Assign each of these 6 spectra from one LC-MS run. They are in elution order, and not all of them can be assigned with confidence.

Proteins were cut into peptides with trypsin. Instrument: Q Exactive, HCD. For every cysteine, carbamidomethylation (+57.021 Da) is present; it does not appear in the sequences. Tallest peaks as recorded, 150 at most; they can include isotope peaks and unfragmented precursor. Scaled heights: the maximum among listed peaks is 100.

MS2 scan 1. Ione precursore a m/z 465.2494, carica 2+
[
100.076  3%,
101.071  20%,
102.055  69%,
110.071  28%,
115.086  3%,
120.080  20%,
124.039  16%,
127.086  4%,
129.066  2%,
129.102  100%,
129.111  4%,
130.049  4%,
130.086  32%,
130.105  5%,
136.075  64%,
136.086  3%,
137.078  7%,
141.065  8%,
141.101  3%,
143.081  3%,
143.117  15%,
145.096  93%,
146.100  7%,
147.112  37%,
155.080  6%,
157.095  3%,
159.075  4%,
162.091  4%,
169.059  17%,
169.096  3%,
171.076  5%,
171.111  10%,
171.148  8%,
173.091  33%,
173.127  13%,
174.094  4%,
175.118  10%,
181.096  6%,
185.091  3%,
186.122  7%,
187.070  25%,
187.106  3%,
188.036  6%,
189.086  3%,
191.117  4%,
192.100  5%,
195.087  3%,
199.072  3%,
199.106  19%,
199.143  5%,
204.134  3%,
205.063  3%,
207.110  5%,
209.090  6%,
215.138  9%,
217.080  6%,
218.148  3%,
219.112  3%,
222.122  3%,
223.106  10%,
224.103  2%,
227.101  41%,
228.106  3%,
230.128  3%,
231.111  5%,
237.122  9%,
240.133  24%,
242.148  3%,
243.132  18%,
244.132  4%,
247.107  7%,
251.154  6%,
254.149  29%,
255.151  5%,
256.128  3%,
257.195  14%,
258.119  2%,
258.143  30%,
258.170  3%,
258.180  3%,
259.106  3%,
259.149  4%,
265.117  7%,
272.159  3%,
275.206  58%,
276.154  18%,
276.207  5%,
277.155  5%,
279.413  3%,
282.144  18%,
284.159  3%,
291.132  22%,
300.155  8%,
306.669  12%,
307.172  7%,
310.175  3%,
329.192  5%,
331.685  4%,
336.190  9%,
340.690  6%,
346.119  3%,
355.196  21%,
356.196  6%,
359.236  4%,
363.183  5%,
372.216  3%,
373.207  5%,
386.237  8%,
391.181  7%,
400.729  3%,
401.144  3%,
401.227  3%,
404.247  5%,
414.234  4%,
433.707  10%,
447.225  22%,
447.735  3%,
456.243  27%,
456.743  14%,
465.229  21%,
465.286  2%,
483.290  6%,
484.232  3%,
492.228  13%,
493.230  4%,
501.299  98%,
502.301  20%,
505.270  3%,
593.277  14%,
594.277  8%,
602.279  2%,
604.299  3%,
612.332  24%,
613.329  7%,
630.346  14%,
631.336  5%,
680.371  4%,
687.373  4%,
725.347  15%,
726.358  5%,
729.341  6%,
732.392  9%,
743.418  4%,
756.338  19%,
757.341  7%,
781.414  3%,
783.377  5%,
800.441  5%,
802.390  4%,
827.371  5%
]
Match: EIDAPEKK (0.90)
Modified residues: none; Molecular formula: C40H68N10O15; Error: -2.5 ppm
Assigned peaks: 147.112 y1, 275.206 y2, 404.247 y3, 501.299 y4, 251.154 y4++, 800.441 y7, 400.729 y7++, 243.132 b2, 783.377 b7, 129.102 y1-H2O, 130.086 y1-NH3, 257.195 y2-H2O, 258.180 y2-NH3, 386.237 y3-H2O, 483.290 y4-H2O, 242.148 y4-H2O++, 102.055 a1, 215.138 a2, 456.243 parent-H2O++, 300.155 int. IDA, 355.196 int. PEK, 276.207 y2 iso1, 356.196 int. PEK iso1, 401.227 y7++ iso1, 456.743 parent-H2O++ iso1, 502.301 y4 iso1

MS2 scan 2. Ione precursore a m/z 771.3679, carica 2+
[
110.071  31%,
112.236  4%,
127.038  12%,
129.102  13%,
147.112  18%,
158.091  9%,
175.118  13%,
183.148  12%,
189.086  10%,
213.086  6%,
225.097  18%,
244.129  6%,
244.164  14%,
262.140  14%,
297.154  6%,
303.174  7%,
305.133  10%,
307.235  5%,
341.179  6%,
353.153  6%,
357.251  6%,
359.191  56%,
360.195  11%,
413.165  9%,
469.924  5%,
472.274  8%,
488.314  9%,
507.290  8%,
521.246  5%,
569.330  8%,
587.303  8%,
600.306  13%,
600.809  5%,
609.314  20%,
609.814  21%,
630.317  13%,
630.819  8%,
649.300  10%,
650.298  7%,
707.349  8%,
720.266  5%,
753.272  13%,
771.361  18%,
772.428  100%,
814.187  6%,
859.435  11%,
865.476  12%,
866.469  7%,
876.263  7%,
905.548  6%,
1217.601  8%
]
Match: none found

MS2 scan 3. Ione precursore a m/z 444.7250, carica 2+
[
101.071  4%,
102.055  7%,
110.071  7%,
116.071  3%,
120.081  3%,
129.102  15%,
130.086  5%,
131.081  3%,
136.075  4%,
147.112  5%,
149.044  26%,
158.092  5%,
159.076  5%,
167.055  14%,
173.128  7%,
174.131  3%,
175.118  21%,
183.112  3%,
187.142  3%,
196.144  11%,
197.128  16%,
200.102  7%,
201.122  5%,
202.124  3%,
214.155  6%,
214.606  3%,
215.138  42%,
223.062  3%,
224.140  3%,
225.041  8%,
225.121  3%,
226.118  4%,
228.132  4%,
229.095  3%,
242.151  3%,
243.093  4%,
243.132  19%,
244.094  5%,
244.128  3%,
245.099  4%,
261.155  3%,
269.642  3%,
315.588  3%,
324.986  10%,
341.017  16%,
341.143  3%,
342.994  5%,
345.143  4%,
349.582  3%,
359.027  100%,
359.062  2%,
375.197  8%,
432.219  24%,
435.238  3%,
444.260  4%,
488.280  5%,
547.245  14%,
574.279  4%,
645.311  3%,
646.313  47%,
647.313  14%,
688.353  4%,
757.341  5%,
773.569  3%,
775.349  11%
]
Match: LEVDQER (0.90)
Modified residues: none; Molecular formula: C36H61N11O15; Error: +0.7 ppm
Assigned peaks: 175.118 y1, 432.219 y3, 547.245 y4, 646.313 y5, 775.349 y6, 243.132 b2, 158.092 y1-NH3, 757.341 y6-H2O, 225.121 b2-H2O, 215.138 a2, 101.071 imm. Q, 102.055 imm. E, 647.313 y5 iso1

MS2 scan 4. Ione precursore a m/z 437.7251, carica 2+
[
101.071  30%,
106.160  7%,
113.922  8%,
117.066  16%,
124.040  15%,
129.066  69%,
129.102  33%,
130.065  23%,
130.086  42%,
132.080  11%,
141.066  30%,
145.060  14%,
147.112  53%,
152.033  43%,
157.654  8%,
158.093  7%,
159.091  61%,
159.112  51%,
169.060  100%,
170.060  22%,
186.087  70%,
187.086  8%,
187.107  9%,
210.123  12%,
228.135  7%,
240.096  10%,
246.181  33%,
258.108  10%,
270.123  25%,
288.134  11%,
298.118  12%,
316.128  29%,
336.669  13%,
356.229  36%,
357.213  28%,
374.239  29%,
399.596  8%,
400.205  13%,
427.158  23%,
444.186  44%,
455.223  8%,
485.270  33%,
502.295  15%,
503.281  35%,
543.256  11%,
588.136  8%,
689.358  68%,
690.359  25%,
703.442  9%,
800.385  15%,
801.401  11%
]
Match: GQWEQVK (0.95)
Modified residues: none; Molecular formula: C39H59N11O12; Error: +1.3 ppm
Assigned peaks: 147.112 y1, 246.181 y2, 374.239 y3, 503.281 y4, 689.358 y5, 186.087 b2, 129.102 y1-H2O, 130.086 y1-NH3, 356.229 y3-H2O, 357.213 y3-NH3, 485.270 y4-H2O, 336.669 y5-NH3++, 800.385 y6-NH3, 400.205 y6-H2O++, 169.060 b2-NH3, 158.093 a2, 228.135 int. QV, 240.096 int. EQ-H2O, 258.108 int. EQ, 288.134 int. WE-CO, 298.118 int. WE-H2O, 316.128 int. WE, 444.186 int. QWE, 543.256 int. WEQV, 101.071 imm. Q, 159.091 imm. W, 690.359 y5 iso1

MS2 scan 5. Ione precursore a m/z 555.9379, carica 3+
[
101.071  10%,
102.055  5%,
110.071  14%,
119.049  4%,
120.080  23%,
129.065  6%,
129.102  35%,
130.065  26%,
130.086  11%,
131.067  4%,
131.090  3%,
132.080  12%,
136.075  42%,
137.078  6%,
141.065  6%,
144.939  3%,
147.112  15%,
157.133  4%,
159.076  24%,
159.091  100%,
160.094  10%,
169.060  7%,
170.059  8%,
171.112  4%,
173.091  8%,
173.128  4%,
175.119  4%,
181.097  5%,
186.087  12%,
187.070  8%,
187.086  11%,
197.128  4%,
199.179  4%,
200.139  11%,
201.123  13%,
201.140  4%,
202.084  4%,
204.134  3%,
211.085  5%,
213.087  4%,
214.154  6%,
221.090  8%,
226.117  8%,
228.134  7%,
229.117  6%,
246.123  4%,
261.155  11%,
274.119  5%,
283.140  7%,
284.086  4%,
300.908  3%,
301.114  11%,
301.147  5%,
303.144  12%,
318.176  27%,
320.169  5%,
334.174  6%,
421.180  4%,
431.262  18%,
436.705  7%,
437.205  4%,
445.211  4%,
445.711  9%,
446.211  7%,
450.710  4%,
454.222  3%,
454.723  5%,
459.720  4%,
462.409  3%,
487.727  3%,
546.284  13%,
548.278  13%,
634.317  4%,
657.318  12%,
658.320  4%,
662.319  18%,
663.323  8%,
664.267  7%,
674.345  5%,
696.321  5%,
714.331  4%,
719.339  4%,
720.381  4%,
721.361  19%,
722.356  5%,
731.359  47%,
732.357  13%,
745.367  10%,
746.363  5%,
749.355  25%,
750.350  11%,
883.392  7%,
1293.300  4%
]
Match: not identified

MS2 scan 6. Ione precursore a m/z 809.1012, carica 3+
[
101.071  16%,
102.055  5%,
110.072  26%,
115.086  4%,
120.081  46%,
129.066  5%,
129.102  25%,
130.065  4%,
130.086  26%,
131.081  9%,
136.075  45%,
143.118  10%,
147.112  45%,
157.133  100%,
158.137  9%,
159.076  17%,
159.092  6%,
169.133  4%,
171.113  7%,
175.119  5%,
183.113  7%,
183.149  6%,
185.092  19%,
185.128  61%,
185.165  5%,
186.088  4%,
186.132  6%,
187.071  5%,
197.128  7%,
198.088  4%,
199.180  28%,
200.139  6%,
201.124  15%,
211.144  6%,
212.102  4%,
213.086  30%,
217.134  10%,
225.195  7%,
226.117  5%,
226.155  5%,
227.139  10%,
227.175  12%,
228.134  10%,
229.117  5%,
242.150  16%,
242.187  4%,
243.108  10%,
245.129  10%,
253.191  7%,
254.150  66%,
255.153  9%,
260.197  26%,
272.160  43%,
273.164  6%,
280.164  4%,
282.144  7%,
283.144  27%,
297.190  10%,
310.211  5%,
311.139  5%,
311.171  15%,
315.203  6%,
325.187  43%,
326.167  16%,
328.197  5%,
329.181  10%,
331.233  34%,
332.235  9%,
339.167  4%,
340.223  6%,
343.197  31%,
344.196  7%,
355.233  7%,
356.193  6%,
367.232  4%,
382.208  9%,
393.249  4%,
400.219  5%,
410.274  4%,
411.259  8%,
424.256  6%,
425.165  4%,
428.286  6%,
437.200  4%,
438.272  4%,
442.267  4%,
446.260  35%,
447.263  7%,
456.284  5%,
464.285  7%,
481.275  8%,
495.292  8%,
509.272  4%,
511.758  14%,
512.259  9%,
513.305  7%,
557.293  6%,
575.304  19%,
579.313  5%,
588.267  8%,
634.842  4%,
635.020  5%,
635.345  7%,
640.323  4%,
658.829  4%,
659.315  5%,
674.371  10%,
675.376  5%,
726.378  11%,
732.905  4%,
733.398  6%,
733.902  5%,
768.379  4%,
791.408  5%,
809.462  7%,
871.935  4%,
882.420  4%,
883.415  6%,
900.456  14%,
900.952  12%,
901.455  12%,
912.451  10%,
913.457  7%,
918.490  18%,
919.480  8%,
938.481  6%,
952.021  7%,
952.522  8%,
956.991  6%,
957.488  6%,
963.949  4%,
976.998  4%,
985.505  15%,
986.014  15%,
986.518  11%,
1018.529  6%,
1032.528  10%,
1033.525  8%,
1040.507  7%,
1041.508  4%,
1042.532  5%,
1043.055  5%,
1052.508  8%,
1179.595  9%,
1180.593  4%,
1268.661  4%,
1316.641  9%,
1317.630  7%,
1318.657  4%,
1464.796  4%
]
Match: unidentified